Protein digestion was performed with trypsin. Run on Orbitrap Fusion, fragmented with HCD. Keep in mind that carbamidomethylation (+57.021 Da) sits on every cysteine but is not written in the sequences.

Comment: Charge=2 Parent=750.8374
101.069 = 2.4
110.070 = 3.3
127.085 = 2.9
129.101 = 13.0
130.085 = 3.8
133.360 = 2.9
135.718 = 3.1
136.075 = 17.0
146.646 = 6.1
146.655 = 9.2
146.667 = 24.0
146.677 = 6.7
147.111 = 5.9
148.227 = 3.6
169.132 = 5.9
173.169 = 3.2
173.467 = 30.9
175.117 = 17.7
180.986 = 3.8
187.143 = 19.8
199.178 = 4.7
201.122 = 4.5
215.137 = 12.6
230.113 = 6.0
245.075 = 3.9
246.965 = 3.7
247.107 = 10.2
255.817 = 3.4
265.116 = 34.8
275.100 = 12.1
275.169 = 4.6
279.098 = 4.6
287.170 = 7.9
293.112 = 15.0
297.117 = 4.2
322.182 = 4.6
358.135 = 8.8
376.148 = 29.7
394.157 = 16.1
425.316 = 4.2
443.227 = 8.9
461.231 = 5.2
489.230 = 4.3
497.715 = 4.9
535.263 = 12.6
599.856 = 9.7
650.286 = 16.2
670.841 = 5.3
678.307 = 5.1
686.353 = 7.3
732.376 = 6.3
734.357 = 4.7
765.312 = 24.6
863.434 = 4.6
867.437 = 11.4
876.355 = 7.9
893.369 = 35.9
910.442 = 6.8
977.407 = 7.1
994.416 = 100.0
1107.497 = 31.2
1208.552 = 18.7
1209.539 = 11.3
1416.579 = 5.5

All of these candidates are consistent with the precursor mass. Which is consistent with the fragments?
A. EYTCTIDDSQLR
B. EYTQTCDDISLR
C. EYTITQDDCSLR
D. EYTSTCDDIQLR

C, which is EYTITQDDCSLR. b and y ions matched to peaks: 5 for A, 5 for B, 11 for C and 5 for D.

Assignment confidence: 99%
Annotation: [(994.416, "y8"), (893.369, "y7"), (265.116, "a2"), (1107.497, "y9"), (376.148, "b3-H2O"), (765.312, "y6"), (187.143, "int TI-CO"), (1208.552, "y10"), (175.117, "y1"), (136.075, "imm. Y"), (650.286, "y5"), (394.157, "b3"), (293.112, "b2"), (215.137, "int TI"), (535.263, "y4"), (275.100, "b2-H2O"), (230.113, "int TQ"), (497.715, "y8 2+"), (201.122, "int SL"), (489.230, "b4-H2O"), (101.069, "imm. Q")]